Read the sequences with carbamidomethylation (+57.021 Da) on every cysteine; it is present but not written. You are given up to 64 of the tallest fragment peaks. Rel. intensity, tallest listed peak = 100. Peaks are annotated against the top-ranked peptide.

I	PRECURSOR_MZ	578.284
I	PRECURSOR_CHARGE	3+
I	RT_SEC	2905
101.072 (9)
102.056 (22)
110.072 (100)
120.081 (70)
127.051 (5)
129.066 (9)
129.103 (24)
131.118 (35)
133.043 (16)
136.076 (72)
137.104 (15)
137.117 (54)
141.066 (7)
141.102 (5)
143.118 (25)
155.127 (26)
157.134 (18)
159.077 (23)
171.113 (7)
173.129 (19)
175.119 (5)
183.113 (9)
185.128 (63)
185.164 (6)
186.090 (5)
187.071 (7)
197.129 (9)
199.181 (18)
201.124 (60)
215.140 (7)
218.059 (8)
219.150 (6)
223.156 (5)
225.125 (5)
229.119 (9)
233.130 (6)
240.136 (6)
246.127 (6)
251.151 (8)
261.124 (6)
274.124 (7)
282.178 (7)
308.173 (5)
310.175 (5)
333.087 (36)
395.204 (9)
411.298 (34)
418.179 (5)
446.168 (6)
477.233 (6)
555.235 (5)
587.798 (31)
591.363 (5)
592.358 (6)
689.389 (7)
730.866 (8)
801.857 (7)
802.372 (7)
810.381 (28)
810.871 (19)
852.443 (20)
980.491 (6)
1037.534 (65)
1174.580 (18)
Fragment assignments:
- y1 +R(+10), 185.128
- y3 +LL, 411.298
- y5 +YD, 689.389
- y6 +Y, 852.443
- y7 +Q, 980.491
- y8 +G, 1037.534
- y9 +H, 1174.580
- y9^2+, 587.798
- y13^2+, 810.381
- b2 +IC, 274.124
- b4 +GD, 446.168
- y13-NH3^2+, 801.857
- a2, 246.127
- a4, 418.179
- internal-GQ, 186.090
- internal-DI-CO, 201.124
- internal-CG, 218.059
- internal-IH-CO, 223.156
- internal-DI, 229.119
- internal-IH, 251.151
- internal-IHG, 308.173
- internal-CGD, 333.087
- Imm-Q, 101.072
- Imm-H, 110.072
- Imm-C(cam), 133.043
- Imm-Y, 136.076
Best hit: ICGDIHGQYYDLLR(+10) (confidence 0.99)
Mods: a heavy SILAC label on R14 | Elemental formula: C70[13C]6H115N17[15N]4O23S | Theoretical neutral mass: 1731.8278 Da | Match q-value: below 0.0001 | Neutral mass: 1731.830 Da | Stretches of unproven order: G3-D4, Y10-D11

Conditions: Proteolytic enzyme: trypsin. The instrument in this experiment was Q Exactive; ions were fragmented by HCD.